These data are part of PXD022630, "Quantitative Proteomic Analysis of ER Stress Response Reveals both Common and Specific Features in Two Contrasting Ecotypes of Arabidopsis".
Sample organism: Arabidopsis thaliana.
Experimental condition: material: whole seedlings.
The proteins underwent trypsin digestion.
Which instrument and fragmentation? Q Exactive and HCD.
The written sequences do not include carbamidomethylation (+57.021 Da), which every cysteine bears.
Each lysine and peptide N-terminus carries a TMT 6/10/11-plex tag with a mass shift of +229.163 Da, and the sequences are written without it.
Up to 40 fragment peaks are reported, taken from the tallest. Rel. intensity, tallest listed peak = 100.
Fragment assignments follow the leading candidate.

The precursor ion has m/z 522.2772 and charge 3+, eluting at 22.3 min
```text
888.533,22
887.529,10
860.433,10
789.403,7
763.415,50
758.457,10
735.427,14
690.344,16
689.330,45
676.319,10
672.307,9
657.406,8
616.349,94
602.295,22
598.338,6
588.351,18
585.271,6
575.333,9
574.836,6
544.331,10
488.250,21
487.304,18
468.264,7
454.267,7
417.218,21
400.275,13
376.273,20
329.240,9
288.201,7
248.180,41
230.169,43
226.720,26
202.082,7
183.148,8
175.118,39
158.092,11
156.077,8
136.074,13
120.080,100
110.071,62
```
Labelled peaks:
mz,ion
175.118,y1 +R
417.218,y4 +GNA
488.250,y5 +A
602.295,y6 +N
689.330,y7 +S
329.240,b1 +V
400.275,b2 +A
487.304,b3 +S
616.349,b4 +E
763.415,b5 +F
158.092,y1-17
585.271,y6-17
672.307,y7-17
598.338,b4-18
588.351,a4
735.427,a5
202.082,int. SN
120.080,imm F
230.169,whole tag
690.344,y7+i
Plausible peptides:
- VASEFLSNAGNAR - confident, 99%
Molecular formula: C64[13C]4H110N19[15N]O22
Error: -7.0 ppm
Matched intensity: 65%
Measured neutral mass: 1563.810 Da
Order taken from the database: G10-A12